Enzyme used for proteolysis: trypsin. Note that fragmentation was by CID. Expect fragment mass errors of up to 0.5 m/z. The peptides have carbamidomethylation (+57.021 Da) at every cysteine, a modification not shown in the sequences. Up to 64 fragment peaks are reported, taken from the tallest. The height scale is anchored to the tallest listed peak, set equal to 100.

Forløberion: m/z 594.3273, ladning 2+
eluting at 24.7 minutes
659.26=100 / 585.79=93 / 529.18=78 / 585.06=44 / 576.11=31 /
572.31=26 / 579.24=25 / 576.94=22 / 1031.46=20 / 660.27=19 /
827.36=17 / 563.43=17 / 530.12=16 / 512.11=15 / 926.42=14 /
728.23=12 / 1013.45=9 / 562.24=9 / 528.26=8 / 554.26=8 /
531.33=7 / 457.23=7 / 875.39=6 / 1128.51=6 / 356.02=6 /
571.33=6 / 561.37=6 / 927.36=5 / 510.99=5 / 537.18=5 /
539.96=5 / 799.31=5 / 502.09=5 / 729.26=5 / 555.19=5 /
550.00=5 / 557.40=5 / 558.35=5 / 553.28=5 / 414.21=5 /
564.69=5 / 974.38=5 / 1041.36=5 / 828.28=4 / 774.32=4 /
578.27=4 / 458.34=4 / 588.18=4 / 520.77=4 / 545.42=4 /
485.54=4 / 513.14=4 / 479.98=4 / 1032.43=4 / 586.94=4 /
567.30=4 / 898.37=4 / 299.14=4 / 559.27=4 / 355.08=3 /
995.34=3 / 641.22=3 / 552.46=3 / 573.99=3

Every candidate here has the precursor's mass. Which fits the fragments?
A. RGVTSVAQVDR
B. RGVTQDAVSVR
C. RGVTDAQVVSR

C; RGVTDAQVVSR. Number of matched b and y ions: 9 for A, 9 for B and 12 for C.

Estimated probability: 99%
Peak assignments:
659.26 → y6+
585.79 → p-H2O++
529.18 → b5+
572.31 → a6+
1031.46 → y10+
660.27 → y6+ isotope
827.36 → b8+
530.12 → b5+ isotope
512.11 → b5-NH3+
926.42 → b9+
728.23 → b7+
1013.45 → b10+
875.39 → y8+
571.33 → y5-NH3+
927.36 → b9+ isotope
729.26 → b7+ isotope
414.21 → b4+
974.38 → y9+
828.28 → b8+ isotope
774.32 → y7+
588.18 → y5+
513.14 → b5-NH3+ isotope
1032.43 → y10+ isotope
641.22 → y6-H2O+